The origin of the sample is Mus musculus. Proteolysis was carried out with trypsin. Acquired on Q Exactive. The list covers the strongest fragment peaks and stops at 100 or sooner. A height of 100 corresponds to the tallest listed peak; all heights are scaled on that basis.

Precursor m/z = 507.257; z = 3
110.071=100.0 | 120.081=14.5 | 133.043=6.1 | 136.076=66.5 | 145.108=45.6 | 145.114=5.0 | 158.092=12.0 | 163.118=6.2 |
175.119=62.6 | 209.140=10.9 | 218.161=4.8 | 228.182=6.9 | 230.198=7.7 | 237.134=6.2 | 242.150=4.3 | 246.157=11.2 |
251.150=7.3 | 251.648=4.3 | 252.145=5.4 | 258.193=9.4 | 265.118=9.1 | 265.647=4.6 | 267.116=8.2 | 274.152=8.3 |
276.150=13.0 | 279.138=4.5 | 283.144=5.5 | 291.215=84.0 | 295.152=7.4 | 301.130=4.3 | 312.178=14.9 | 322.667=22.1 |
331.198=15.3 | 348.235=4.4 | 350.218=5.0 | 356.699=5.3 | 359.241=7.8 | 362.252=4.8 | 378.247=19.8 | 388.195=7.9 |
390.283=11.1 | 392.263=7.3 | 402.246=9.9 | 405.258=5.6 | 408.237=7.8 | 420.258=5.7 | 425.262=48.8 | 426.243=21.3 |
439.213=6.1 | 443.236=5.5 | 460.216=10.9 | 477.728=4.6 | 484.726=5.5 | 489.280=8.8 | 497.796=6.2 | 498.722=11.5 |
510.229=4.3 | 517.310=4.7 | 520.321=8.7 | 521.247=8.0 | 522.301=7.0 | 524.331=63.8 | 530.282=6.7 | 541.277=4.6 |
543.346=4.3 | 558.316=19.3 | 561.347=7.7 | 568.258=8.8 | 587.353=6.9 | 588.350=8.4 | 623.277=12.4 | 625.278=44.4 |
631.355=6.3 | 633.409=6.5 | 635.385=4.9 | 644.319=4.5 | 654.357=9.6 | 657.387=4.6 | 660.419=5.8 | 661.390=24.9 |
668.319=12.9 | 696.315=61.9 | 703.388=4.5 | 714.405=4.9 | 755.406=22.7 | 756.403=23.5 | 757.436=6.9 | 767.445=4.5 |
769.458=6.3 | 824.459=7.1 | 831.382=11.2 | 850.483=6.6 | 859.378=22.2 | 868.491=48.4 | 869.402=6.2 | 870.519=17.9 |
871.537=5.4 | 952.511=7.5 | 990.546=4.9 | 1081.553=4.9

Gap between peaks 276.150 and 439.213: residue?
Gap 163.063: tyrosine (Y), residue mass 163.063.

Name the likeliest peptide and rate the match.
- [iTRAQ4plex]-MYEGAYHVLHR: 99%

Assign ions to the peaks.
Imm-H: 110.071
Imm-Y: 136.076
tag ion: 145.108
y1-NH3+: 158.092
y1+: 175.119
internal-HV-CO: 209.140
internal-HV: 237.134
internal-LH: 251.150
b1+: 276.150
y2-NH3+: 295.152
internal-YH: 301.130
y2+: 312.178
y5++: 331.198
internal-HVL: 350.218
y3-NH3+: 408.237
y3+: 425.262
b2+: 439.213
b7++: 498.722
y4+: 524.331
y9++: 541.277
b3+: 568.258
b4+: 625.278
y5+: 661.390
a5+: 668.319
b5+: 696.315
y6+: 824.459
a6+: 831.382
b6+: 859.378
y8+: 952.511
y9+: 1081.553

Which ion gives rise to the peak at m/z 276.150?
The peak at m/z 276.150 comes from b1+, that is, the first residue (M), charge 1+.

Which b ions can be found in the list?
b1, b2, b3, b4, b5, b6 and b7.

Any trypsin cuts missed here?
None.